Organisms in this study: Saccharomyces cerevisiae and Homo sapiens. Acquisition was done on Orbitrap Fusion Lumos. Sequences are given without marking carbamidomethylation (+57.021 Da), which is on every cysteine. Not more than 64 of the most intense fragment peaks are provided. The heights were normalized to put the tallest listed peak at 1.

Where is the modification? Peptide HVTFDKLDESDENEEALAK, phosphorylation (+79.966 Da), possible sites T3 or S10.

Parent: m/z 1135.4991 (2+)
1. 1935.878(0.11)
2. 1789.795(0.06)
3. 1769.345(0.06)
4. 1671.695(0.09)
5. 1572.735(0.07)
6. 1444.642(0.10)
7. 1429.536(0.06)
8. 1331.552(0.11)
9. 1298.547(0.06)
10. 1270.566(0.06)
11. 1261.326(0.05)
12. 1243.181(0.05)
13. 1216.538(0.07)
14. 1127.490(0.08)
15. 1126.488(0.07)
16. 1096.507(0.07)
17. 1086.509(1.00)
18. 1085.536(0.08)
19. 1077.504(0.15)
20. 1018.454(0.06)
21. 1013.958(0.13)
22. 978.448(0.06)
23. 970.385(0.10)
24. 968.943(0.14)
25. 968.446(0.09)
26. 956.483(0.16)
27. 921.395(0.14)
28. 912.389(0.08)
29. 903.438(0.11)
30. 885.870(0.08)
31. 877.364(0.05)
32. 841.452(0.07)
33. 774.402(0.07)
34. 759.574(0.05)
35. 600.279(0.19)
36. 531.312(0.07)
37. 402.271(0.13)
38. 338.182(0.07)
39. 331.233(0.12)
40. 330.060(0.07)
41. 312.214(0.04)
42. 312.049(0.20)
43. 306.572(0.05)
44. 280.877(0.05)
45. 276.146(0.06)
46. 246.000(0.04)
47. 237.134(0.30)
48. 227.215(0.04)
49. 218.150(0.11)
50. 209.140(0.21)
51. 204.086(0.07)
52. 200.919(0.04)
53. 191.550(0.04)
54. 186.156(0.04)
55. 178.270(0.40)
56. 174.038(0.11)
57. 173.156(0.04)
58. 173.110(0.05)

The modification is on S10: HVTFDKLDES[Phospho]DENEEALAK. Take b(5) at 600.279, b(8) at 956.483 and b(9) at 1085.536: this evidence fits S10 and not T3.

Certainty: 99%
Fragment ions: y(2) at 218.150; y(3) at 331.233; y(4) at 402.271; y(5) at 531.312; y(7) at 774.402; y(8) at 903.438; y(12) at 1429.536; b(2) at 237.134; b(3) at 338.182; b(5) at 600.279; b(7) at 841.452; b(8) at 956.483; b(9) at 1085.536; b(16)(2+) at 970.385; y(11)-H3PO4 at 1216.538; y(12)-H3PO4 at 1331.552; y(13)-H3PO4 at 1444.642; y(14)-H3PO4 at 1572.735; y(17)-H3PO4 at 1935.878; y(17)-H3PO4(2+) at 968.446; b(15)-H3PO4(2+) at 885.870; b(16)-H3PO4(2+) at 921.395; a(2) at 209.140; precursor-H3PO4(2+) at 1086.509; precursor-H2O(2+) at 1126.488; y(17)-H3PO4(2+) M+1 at 968.943